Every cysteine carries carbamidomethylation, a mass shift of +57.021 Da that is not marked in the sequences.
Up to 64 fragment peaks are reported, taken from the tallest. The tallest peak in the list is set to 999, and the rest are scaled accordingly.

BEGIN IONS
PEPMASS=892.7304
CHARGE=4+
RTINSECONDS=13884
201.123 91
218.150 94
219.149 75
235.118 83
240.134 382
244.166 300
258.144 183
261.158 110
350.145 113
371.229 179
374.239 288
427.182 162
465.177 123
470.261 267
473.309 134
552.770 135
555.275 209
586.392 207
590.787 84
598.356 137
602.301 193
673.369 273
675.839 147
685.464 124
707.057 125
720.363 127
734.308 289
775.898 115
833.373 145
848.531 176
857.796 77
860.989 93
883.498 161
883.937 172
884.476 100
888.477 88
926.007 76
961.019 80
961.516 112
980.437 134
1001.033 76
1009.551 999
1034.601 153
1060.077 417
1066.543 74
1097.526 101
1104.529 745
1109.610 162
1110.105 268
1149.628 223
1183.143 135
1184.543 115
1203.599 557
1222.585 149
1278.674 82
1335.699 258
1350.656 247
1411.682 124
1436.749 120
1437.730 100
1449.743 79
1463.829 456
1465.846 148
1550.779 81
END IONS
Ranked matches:
#1 (+43.01)-TLLPHDPTADVFVTPAEEKPIEIQWVKPEPK, probability 0.99
Modified residues: carbamylation on the N-terminus
Theoretical neutral mass: 3566.8661 Da
Intensity explained: 67%
Bond coverage: 15 of 30
Neutral mass: 3566.892 Da
Order not fixed by the main ion series: T1-L2, P4-D6, P7-D10, A16-E17, E18-K19, P20-Q24, W25-V26, P28-E29, P30-K31
What each peak is: 1009.551 is y_17++, 1104.529 is b_10+, 1203.599 is b_11+, 1463.829 is y_12+, 1060.077 is y_18++, 240.134 is b_2-H2O+, 244.166 is y_2+, 673.369 is y_17+++, 1110.105 is y_19++ iso1, 470.261 is y_4+, 1350.656 is b_12+, 555.275 is PAEEK internal, 602.301 is b_11++, 258.144 is b_2+, 371.229 is b_3+, 1109.610 is y_19++, 427.182 is PAEE internal, 883.498 is y_7+, 675.839 is b_12++, 598.356 is y_5+, 552.770 is b_10++, 1183.143 is y_20++, 720.363 is b_6+, 707.057 is y_18+++, 775.898 is b_14++, 350.145 is PHD internal, 961.516 is y_16++ iso1, 860.989 is y_14++, 201.123 is VT internal, 888.477 is parent-NH3++++, 235.118 is PH internal, 1550.779 is b_14+, 961.019 is y_16++, 1449.743 is b_13+, 1001.033 is y_17-NH3++, 1066.543 is y_28+++

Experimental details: The sample derives from Homo sapiens. The sample: material: cell lysate tryptic digest; method: 1D RP UHPLC-MS/MS, 360 min gradient. The protein sample was treated with trypsin for digestion. Fragment ions were generated by HCD.